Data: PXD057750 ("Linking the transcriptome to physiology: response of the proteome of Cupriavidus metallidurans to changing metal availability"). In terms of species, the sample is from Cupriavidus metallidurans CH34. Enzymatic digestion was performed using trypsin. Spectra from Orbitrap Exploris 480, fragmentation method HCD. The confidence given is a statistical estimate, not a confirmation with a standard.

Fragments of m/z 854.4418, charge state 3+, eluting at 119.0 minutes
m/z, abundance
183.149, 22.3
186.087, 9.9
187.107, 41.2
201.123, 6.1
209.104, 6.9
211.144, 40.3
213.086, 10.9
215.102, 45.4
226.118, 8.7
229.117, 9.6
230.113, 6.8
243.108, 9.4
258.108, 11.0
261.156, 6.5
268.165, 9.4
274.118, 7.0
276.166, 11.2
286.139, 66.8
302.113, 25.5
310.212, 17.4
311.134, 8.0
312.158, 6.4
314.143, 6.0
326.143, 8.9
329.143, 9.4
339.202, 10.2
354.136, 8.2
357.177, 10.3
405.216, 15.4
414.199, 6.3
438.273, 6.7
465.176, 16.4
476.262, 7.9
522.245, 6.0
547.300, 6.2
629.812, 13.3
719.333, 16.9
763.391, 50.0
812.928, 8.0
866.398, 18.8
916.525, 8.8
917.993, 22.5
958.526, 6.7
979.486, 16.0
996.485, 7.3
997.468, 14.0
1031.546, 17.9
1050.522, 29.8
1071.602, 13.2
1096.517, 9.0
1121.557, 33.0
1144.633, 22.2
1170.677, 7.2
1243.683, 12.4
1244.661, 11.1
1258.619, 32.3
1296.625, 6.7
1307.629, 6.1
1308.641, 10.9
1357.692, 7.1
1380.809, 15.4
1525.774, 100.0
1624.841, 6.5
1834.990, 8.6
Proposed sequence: DVAAGGQGAPLVPAVHAALFGAADETR - almost certain
Chemical formula: C112H177N33O36
Precursor mass error: +0.1 ppm
Share of listed intensity explained: 68%
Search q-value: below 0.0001
From protein: Anhydro-N-acetylmuramic acid kinase (anmK, Q1LRC5)
Measured neutral mass: 2560.304 Da
Fragment assignments: 183.149 PL-CO internal, 186.087 GQ internal, 187.107 a2, 209.104 HA internal, 211.144 PL internal, 215.102 b2, 226.118 GAP internal, 243.108 GGQ internal, 258.108 AAD internal, 268.165 VPA internal, 276.166 y2, 286.139 b3, 310.212 PLV internal, 339.202 GAPL internal, 357.177 b4, 414.199 b5, 476.262 PAVHA internal, 547.300 PAVHAA internal, 629.812 y12++, 719.333 y7, 763.391 y15++, 812.928 y16++, 866.398 y8, 917.993 y18++, 979.486 y9, 1050.522 y10, 1121.557 y11, 1258.619 y12, 1357.692 y13, 1525.774 y15, 1624.841 y16, 1834.990 y18